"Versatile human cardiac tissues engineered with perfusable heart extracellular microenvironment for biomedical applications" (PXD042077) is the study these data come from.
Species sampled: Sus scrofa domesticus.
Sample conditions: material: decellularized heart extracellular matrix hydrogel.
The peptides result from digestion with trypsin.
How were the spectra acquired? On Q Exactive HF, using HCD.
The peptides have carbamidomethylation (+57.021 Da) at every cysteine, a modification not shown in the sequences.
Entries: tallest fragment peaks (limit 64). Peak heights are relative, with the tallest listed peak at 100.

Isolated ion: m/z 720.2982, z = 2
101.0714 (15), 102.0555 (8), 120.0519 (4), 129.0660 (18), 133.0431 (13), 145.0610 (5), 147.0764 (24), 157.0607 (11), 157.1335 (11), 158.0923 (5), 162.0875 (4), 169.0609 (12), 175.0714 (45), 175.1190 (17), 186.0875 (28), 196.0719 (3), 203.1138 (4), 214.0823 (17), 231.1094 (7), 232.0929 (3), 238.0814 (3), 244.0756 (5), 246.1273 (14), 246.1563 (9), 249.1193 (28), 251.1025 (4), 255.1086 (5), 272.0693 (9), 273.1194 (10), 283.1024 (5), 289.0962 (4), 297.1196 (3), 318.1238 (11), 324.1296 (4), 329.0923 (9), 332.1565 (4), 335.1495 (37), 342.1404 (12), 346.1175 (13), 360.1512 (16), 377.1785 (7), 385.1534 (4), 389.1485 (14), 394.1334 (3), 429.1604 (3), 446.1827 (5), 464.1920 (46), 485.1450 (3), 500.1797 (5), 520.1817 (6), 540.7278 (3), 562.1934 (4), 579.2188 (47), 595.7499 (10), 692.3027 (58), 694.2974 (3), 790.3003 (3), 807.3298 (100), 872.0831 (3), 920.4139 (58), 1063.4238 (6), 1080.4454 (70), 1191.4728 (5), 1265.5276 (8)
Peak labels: y(1) = 175.12; y(2) = 335.15; y(3) = 464.19; y(4) = 579.22; y(5) = 692.30; y(6) = 807.33; y(7) = 920.41; y(8) = 1080.45; y(8) 2+ = 540.73; y(10) = 1265.53; b(2) = 175.07; b(3) = 232.09; b(4) = 360.15; b(5) = 520.18; y(1)-NH3 = 158.09; y(2)-NH3 = 318.12; y(3)-H2O = 446.18; y(4)-NH3 = 562.19; y(6)-NH3 = 790.30; y(8)-NH3 = 1063.42; y(9)-NH3 = 1191.47; y(9)-H2O 2+ = 595.75; b(2)-H2O = 157.06; b(3)-H2O = 214.08; b(4)-H2O = 342.14; a(2) = 147.08; a(4) = 332.16; int(SG) = 145.06; int(GQ) = 186.09; int(SGQ-H2O) = 255.11; int(SGQ) = 273.12; int(QC) = 289.10; int(GQC) = 346.12; int(CLD) = 389.15; immonium Q = 101.07; immonium E = 102.06; immonium C(cam) = 133.04
Candidate peptides:
#1 SSGQCLDIDECR | 99%
Modifications: only the fixed ones
Chemical formula: C54H90N18O24S2
Precursor error: +0.1 ppm
Share of listed intensity explained: 80%
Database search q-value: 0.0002
Observed mass: 1438.582 Da